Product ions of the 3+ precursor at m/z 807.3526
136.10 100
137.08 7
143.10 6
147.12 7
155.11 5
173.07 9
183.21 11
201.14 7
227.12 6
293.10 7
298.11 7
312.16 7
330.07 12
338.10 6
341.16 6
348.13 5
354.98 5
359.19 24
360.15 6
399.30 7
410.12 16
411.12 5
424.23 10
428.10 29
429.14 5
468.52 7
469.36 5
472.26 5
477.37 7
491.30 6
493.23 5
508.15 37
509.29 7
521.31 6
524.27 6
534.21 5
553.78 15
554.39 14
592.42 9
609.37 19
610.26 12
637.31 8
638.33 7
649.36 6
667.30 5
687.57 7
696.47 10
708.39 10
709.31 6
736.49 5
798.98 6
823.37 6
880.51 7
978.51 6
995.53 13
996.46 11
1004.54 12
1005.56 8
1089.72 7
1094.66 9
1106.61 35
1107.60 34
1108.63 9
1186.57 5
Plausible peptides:
* EADGS[Phospho]PAGPSS[Phospho]PLVDALSHLPDK, probability 70%
* EADGSPAGPS[Phospho]S[Phospho]PLVDALSHLPDK, probability 25%
Source protein: VPS9 domain-containing protein 1 (Vps9d1, Q8C190)
Protein positions: 376-398
Species: Mus musculus
Peak assignments (first sequence): 147.12 = y1 +K, 359.19 = y3 +PD, 472.26 = y4 +L, 609.37 = y5 +H, 696.47 = y6 +S, 880.51 = y8 +AL, 995.53 = y9 +D, 1094.66 = y10 +V, 736.49 = y13(2+) +S[Phospho]PL, 201.14 = b2 +EA, 637.31 = b6, 708.39 = b7 +A, 341.16 = y3-18, 592.42 = y5-17, 978.51 = y9-17, 687.57 = y13-98(2+), 183.21 = b2-18, 298.11 = b3-18, 667.30 = b8-98, 173.07 = a2, 360.15 = y3 isotope, 709.31 = b7 isotope

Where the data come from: The specimen is from Mus musculus. The instrument used was Orbitrap Fusion Lumos. Expect fragment mass errors of up to 0.5 m/z.